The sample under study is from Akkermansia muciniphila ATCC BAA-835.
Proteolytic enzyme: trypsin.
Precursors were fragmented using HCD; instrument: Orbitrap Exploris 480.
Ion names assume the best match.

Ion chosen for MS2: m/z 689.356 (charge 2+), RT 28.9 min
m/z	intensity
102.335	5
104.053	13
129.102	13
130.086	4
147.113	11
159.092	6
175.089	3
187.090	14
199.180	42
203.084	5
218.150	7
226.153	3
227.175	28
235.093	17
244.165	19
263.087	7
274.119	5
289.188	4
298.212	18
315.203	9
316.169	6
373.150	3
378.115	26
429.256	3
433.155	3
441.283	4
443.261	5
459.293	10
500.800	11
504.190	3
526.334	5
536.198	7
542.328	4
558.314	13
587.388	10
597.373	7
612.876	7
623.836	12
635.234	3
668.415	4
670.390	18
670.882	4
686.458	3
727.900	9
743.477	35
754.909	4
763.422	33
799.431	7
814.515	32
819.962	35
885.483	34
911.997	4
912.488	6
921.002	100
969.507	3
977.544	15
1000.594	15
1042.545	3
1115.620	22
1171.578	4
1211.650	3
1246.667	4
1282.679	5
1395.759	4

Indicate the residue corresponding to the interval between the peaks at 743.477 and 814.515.
It works out to 71.038, which fits alanine (A) (residue mass 71.037).

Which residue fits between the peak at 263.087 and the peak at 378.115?
gap=115.028; residue=aspartate (D); residue mass=115.027

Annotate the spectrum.
  104.053 imm(M)
  129.102 y1-H2O
  130.086 y1-NH3
  147.113 y1
  159.092 imm(W)
  218.150 y2
  235.093 a2
  263.087 b2
  289.188 y3
  373.150 int DWA
  378.115 b3
  433.155 int MDW
  459.293 y5
  500.800 y10++
  504.190 int MDWA
  558.314 y11++
  587.388 y6
  623.836 y12++
  635.234 b5
  686.458 y7
  743.477 y8
  814.515 y9
  1000.594 y10
  1115.620 y11
  1246.667 y12

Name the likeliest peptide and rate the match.
MMDWAGVKGLAAK
Match probability: 99%
Probable co-eluting peptide: LLAMLADDRLGVEKVQAPK (3+, m/z 689.73): b2 227.175, y2 244.165, b3 298.212, y3 315.203, b4 429.256, y4 443.261, y5 542.328